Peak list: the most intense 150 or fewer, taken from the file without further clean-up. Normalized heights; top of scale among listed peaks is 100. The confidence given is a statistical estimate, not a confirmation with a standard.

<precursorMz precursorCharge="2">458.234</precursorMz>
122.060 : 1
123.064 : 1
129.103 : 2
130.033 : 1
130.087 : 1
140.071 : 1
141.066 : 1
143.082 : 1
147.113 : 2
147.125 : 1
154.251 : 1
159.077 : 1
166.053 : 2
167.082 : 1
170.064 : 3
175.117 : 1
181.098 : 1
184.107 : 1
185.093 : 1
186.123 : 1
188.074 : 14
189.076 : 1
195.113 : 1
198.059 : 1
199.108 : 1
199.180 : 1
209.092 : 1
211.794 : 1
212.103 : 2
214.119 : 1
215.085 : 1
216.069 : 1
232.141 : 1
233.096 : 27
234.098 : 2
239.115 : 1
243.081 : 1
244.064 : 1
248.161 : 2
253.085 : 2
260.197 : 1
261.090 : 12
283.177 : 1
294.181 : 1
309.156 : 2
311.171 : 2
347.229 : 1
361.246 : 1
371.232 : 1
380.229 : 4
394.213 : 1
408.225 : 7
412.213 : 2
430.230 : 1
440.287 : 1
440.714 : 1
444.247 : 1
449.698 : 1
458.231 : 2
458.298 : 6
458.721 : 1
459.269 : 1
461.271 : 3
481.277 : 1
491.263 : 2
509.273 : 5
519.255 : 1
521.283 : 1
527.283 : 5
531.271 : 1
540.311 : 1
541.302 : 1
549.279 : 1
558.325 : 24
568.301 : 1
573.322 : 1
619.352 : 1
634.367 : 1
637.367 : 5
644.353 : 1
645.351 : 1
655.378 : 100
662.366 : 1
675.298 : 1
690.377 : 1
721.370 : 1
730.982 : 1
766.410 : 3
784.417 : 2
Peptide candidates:
1) MEPPNVTK - 99%
Calculated monoisotopic mass: 914.4532 Da | Matched intensity: 77% | Protein match: 2-oxoglutarate dehydrogenase, mitochondrial (LOC113495459, A0A7E5VP95) | Position in protein: 251-258 | Taxon: Trichoplusia ni | Neutral mass: 914.453 Da | Residues the ladder does not order: none
Marked peaks: 655.378 [y6]; 233.096 [a2]; 558.325 [y5]; 261.090 [b2]; 408.225 [int. PPNV]; 637.367 [y6-H2O]; 509.273 [int. PPNVT]; 766.410 [y7-H2O]; 461.271 [y4]; 311.171 [int. PNV]; 309.156 [int. PPN]; 147.113 [y1]; 248.161 [y2]; 458.231 [prec++]; 129.103 [y1-H2O]; 212.103 [int. PN]; 234.098 [a2 M+1]; 784.417 [y7]; 347.229 [y3]; 130.087 [y1-NH3]; 541.302 [y5-NH3]; 540.311 [y5-H2O]; 214.119 [int. NV]; 184.107 [int. PN-CO]; 444.247 [y4-NH3]; 243.081 [b2-H2O]; 195.113 [int. PP]; 186.123 [int. NV-CO]

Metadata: Species listed for the study: Spodoptera frugiperda and Trichoplusia ni. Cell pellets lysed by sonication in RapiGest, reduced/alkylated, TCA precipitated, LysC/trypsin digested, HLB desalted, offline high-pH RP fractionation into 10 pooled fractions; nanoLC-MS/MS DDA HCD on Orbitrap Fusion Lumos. The enzyme used for digestion was trypsin. Processing: isotope clusters collapsed and converted to charge 1; other peaks left as measured.